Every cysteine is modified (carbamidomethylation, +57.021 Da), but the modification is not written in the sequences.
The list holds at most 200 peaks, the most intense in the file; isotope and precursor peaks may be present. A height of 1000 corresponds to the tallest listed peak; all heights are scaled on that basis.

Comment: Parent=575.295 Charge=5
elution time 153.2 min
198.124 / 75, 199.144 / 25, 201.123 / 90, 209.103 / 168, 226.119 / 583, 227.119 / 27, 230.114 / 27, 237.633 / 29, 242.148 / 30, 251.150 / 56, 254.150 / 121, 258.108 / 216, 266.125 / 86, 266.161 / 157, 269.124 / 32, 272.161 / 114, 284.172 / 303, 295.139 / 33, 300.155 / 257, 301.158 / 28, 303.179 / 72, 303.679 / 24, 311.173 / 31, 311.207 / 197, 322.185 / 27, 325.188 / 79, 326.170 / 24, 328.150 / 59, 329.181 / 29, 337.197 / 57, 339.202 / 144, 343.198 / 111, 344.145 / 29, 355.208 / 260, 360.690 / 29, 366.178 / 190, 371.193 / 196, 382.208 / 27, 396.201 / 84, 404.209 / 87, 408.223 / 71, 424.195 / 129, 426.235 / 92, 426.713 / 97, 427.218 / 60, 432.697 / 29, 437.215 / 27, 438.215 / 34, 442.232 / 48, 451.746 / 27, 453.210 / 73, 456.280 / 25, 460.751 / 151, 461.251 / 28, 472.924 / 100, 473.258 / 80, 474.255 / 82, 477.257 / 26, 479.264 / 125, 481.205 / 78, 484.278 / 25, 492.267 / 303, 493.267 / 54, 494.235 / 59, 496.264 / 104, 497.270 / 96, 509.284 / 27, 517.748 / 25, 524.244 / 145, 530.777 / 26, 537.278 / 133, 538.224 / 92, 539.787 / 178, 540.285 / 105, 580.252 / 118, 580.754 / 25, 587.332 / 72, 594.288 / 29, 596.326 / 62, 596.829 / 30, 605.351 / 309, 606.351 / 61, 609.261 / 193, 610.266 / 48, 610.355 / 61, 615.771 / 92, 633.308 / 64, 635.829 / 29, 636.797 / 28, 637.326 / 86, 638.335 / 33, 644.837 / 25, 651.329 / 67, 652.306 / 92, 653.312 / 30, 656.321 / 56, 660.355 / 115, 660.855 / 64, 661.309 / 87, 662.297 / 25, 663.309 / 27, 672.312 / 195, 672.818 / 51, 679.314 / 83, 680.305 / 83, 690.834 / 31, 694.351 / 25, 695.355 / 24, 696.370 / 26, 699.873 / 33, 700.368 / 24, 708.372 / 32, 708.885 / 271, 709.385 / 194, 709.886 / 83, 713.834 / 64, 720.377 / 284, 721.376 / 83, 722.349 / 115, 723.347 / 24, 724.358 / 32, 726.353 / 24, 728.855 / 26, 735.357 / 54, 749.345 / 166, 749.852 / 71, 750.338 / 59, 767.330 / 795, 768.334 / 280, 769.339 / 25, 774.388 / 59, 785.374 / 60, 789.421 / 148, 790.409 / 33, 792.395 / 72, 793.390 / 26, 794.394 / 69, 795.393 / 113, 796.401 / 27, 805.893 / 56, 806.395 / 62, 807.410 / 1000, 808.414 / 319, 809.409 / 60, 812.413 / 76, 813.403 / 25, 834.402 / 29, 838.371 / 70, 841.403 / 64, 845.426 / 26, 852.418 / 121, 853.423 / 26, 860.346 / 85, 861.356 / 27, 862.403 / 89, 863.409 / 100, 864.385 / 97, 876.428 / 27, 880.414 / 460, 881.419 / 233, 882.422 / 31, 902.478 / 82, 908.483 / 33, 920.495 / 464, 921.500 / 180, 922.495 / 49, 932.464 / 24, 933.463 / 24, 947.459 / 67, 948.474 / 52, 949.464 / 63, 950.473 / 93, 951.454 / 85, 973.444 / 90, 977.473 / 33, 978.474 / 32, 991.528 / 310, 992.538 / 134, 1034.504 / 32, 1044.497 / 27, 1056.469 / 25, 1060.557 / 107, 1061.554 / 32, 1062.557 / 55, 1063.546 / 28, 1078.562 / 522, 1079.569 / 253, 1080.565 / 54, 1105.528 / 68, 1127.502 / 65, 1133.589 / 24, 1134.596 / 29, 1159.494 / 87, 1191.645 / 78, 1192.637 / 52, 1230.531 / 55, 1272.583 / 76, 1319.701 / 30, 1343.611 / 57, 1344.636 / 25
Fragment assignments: none made
Top hit: none found

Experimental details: Proteolysis was carried out with trypsin. Measured on Q Exactive Plus.